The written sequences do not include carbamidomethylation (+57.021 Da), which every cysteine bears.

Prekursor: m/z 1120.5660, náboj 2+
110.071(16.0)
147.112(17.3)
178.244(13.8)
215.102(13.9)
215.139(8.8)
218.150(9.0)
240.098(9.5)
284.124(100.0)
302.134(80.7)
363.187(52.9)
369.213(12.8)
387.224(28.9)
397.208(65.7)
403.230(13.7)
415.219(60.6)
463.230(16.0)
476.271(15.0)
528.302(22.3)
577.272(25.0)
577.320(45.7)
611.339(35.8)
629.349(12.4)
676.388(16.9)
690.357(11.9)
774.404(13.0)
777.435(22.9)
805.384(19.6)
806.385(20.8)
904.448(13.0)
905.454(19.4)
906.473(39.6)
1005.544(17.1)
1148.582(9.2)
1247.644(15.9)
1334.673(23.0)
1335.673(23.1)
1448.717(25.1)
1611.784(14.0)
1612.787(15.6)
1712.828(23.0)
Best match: (+26.02)-TSSIITYNSGNAVETVTISEK
ID confidence: very likely, 85%
Not ruled out: other (long shot, 15%)
Monoisotopic mass: 2239.1220 Da | Mass error: -2.0 ppm | Explained intensity: 72% | Bond coverage: 14 of 20
Peak identities: 147.112 [y1], 215.102 [b2], 215.139 [internal-IT], 284.124 [b3-18], 302.134 [b3], 363.187 [y3], 387.224 [a4], 397.208 [b4-18], 415.219 [b4], 476.271 [y4], 528.302 [b5], 577.320 [y5], 611.339 [b6-18], 629.349 [b6], 676.388 [y6], 774.404 [b7-18], 777.435 [y7], 904.448 [y17-18(2+)], 1005.544 [y9], 1247.644 [y12], 1448.717 [y14], 1611.784 [y15], 1612.787 [y15 M+1], 1712.828 [y16]

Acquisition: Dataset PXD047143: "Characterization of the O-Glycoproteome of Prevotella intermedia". Sample from Prevotella intermedia ATCC 25611 = DSM 20706. Sample details: strain: ATCC 25611. Protease for the digest: trypsin. The mass spectrometer used for acquisition was Orbitrap Fusion Lumos.